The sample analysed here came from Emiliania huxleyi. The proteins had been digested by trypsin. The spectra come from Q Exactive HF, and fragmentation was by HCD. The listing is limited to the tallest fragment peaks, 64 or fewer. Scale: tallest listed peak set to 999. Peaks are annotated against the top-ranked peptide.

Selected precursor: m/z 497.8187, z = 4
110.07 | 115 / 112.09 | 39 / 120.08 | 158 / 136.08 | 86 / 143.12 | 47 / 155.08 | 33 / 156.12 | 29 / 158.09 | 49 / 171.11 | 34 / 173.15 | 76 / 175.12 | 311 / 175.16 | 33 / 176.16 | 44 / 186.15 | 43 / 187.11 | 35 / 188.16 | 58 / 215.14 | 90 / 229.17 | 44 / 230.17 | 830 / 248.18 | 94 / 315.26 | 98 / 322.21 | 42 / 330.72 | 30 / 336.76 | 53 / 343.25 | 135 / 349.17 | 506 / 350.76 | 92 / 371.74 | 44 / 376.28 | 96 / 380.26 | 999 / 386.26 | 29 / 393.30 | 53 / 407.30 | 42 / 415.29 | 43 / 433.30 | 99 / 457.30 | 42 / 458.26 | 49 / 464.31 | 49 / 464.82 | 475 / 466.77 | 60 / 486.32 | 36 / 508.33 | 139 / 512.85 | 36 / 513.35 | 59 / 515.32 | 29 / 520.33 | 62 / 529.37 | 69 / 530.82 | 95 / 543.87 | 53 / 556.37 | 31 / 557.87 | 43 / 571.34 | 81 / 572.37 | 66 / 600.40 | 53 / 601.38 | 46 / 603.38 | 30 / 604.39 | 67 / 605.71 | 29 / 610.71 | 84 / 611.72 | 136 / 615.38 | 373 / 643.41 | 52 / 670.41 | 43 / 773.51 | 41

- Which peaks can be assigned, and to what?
  y1	175.12
y4++	330.72
y5++	380.26
y8++	530.82
b1	343.25
b2++	350.76
b3++	407.30
b4++	464.82
b5++	508.33
b6++	557.87
b7++	615.38
y1-NH3	158.09
y3-NH3	572.37
y4-NH3	643.41
y4-NH3++	322.21
y5-NH3++	371.74
a1	315.26
internal VA-CO	143.12
internal VA	171.11
internal SV	187.11
internal GK[TMT6plex]	415.29
internal AGK[TMT6plex]	486.32
R-NH3 immonium	112.09
cleaved tag	230.17

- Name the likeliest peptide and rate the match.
  [TMT6plex]-LK[TMT6plex]LDSVDVAGK[TMT6plex]R, near certain, 99%

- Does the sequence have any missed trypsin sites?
  Number missed: 2, directly after K2 and K11.